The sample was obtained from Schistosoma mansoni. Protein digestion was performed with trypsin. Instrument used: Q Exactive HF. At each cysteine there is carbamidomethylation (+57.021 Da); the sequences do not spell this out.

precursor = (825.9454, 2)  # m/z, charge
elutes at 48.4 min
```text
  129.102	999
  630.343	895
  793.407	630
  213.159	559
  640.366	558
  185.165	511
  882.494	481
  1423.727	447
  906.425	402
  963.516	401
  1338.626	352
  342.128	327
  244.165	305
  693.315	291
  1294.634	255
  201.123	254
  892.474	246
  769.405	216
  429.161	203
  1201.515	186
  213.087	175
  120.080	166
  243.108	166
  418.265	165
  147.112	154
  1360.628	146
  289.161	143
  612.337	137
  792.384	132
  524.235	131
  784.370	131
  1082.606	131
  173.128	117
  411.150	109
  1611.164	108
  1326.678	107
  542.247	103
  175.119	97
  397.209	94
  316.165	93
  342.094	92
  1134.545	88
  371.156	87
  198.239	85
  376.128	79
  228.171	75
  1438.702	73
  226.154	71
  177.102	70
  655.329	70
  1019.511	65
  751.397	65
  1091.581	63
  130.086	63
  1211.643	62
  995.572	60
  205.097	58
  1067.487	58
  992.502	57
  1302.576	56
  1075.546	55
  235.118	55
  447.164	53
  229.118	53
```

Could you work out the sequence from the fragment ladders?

The neutral mass is 1649.876 Da for the 2+ precursor at m/z 825.9454.

The y-ion series, read from the C-terminus, with a start of 19.018 (water plus a proton):
y1 147.112: +128.094 = K
y2 244.165: +97.053 = P
y? 640.366: +396.201 = an unread stretch
y? 995.572: +355.206 = an unread stretch
y? 1082.606: +87.034 = S
y? 1211.643: +129.037 = E
y? 1326.678: +115.035 = D
y? 1423.727: +97.049 = P
End of the y ladder to MH+: 227.16 = a gap consistent with A + R, or K + V

b ladder from the N-terminus, baseline proton = 1.007:
b2 228.171: +227.164 = a gap consistent with K + V
b? 769.405: +541.234 = an unread stretch
b? 882.494: +113.089 = L/I
b? 1294.634: +412.140 = an unread stretch
From the last b ion to the whole peptide (MH+, less water): 338.24 = an unread stretch

Across the two ladders, b 769.405 to the complement of y 995.572: 113.09 = L/I
Across the two ladders, b 882.494 to the complement of y 640.366: 129.03 = E
Across the two ladders, b 1294.634 to the complement of y 640.366: 283.11 = an unread stretch
Across the two ladders, b 1294.634 to the complement of y 244.165: 113.09 = L/I

Reading, N- to C-terminus: <gap 227.164>PDESLLE<gap 283.11>LPK (unresolved stretches are given as masses). Each L may be isoleucine.

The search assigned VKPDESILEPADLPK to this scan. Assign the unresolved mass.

VK accounts for the 227.164 gap (calc. 227.163).
PAD accounts for the 283.11 gap (calc. 283.117).
Peptide mass: 1649.888 Da (calculated).

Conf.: 0.90
Ion assignments: 147.112 y1 | 244.165 y2 | 640.366 y6 | 995.572 y9 | 1082.606 y10 | 1211.643 y11 | 1326.678 y12 | 1423.727 y13 | 228.171 b2 | 769.405 b7 | 882.494 b8 | 1294.634 b12 | 129.102 y1-H2O | 130.086 y1-NH3 | 226.154 y2-H2O | 655.329 y12-NH3²⁺ | 751.397 b7-H2O | 342.128 int(PDE) | 397.209 int(PADL) | 429.161 int(PDES) | 542.247 int(PDESI)
Further peaks fit a co-eluting peptide: GFSPEDINVSTTDNR (2+, m/z 826.38): 175.119 y1 | 205.097 b2 | 289.161 y2 | 693.315 y6 | 792.384 y7 | 906.425 y8 | 1019.511 y9 | 1360.628 y12